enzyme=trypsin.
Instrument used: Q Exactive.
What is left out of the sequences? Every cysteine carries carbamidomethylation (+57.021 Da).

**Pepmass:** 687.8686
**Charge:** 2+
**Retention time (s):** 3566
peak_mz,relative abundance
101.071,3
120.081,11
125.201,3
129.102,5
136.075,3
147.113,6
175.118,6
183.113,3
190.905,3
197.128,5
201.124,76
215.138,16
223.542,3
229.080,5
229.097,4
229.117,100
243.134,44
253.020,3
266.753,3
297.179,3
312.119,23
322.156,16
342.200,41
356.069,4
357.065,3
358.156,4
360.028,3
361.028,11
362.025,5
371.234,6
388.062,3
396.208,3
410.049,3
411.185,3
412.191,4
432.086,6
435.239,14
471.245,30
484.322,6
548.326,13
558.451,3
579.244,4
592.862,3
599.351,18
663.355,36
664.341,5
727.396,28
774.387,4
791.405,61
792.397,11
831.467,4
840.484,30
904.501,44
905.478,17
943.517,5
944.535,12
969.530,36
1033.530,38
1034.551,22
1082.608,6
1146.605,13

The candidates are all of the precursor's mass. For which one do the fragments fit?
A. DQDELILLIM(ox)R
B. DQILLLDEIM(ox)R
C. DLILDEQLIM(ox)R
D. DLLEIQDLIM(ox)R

It is D, DLLEIQDLIM(ox)R. How many b and y ions does each candidate match? 4 for A, 5 for B, 8 for C and 13 for D.

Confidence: 0.99
Annotated peaks: 101.071 (Q immonium), 175.118 (y1), 201.124 (a2), 215.138 (internal LE-CO), 229.117 (b2), 243.134 (internal LE), 322.156 (y2), 342.200 (b3), 396.208 (y6(2+)), 435.239 (y3), 471.245 (b4), 484.322 (y4-CH4SO), 548.326 (y4), 599.351 (y5-CH4SO), 663.355 (y5), 774.387 (y6-NH3), 791.405 (y6), 904.501 (y7), 969.530 (y8-CH4SO), 1033.530 (y8), 1146.605 (y9)